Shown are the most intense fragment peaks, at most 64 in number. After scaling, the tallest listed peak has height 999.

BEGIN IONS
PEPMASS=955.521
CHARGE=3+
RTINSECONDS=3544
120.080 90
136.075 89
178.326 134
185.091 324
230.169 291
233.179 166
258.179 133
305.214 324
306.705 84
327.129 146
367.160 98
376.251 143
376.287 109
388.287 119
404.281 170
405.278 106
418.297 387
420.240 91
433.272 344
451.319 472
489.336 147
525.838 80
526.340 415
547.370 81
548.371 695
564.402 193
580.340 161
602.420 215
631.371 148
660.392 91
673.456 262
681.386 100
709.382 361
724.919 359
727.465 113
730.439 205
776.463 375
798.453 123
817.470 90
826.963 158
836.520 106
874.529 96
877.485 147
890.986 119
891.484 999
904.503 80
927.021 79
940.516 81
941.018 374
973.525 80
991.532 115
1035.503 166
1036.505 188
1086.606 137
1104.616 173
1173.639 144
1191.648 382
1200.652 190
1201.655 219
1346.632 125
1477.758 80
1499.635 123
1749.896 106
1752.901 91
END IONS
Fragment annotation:
451.319  y1 +K[+304.2071]
548.371  y2 +P
776.463  y4 +PM
631.371  b3 +[+304.2071]-PTQ
730.439  b4 +V
817.470  b5 +S
904.503  b6 +S
991.532  b7 +S
1104.616  b8 +L
1191.648  b9 +S
973.525  b7-18
1086.606  b8-18
1173.639  b9-18
305.214  whole tag
Candidate peptides:
1) [+304.2071]-PTQVSSSLSPEGTLTVEAPMPK[+304.2071] [0.90]
Modified residues: a TMTpro tag on the N-terminus and a TMTpro tag on K22
Calculated mass: 2863.5498 Da
Intensity explained: 27%
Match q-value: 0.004
Organism: Homo sapiens
Observed mass: 2863.541 Da
Specificity: one end was not made by the enzyme

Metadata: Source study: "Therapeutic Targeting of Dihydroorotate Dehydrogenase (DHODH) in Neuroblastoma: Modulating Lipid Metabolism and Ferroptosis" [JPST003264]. The sample under study is from Homo sapiens. Proteins were proteolysed with trypsin. Mass spectrometer: Orbitrap Fusion Lumos. Fragmentation method: HCD.